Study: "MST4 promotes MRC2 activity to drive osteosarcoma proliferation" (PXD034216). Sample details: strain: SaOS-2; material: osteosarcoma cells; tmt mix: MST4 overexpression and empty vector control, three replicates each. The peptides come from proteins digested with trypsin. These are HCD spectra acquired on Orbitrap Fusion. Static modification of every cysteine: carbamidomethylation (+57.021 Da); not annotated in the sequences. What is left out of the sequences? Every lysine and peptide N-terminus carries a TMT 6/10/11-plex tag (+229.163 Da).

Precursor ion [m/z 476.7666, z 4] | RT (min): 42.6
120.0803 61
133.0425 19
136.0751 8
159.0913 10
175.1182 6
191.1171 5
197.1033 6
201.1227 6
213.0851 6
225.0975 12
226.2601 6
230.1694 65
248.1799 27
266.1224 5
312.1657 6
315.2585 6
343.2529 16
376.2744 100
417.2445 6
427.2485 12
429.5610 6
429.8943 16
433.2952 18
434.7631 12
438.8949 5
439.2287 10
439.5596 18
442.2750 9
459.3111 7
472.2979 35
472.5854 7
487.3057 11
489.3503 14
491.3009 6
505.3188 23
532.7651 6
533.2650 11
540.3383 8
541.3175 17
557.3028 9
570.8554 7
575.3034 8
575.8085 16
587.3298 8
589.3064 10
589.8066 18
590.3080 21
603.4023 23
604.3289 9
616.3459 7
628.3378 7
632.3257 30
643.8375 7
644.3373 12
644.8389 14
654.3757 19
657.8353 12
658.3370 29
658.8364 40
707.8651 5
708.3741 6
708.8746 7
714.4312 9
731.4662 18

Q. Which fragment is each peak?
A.
y1 +K 376.2744
y3 +NL 603.4023
y4 +Q 731.4662
y5²⁺ +H 434.7631
y8²⁺ +AFS 587.3298
b1 +L 343.2529
b2 +E 472.2979
b3 +C 632.3257
y4-NH3 714.4312
y10-NH3²⁺ 708.3741
a1 315.2585
a3 604.3289
immonium F 120.0803
immonium C(cam) 133.0425
whole tag 230.1694
y10-NH3²⁺ iso1 708.8746

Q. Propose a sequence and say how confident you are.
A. LECVAFSHQNLK 99%